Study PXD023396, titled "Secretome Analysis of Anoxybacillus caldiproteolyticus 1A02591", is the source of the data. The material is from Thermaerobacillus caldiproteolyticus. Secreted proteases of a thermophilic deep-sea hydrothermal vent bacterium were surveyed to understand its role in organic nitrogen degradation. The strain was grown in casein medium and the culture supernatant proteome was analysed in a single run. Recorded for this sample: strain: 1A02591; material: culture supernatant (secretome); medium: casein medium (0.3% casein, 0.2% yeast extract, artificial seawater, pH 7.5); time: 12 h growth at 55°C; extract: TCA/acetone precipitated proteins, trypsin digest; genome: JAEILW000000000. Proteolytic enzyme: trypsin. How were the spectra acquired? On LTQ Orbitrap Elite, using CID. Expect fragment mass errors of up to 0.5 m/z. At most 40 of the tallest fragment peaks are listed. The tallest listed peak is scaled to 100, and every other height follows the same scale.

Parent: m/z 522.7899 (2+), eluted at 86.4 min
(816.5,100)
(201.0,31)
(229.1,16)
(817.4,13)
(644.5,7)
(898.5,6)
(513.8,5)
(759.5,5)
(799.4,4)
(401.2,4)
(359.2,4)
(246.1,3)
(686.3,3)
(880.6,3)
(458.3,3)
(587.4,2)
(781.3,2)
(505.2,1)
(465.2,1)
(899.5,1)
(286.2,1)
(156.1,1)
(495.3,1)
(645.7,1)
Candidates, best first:
* DIGDWVIVK, probability 99%
Modifications: none
Formula: C49H77N11O14
Calculated mass: 1043.5651 Da
Intensity explained: 94%
Bonds covered: 7 of 8
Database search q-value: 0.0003
Protein: Glutamate--tRNA ligase (gltX, A0A7V9Z9Y7)
Position in protein: 182-190
Taxon: Thermaerobacillus caldiproteolyticus
Assigned peaks:
(816.5,100) y7
(201.0,31) a2
(229.1,16) b2
(817.4,13) y7+i
(644.5,7) y5
(898.5,6) b8
(513.8,5) p-H2O(2+)
(759.5,5) y6
(799.4,4) unknown
(401.2,4) b4
(359.2,4) y3
(246.1,3) y2
(686.3,3) b6
(880.6,3) b8-H2O
(458.3,3) y4
(587.4,2) unknown
(781.3,2) unknown
(505.2,1) unknown
(465.2,1) unknown
(899.5,1) b8+i
(286.2,1) unknown
(156.1,1) unknown
(495.3,1) unknown
(645.7,1) y5+i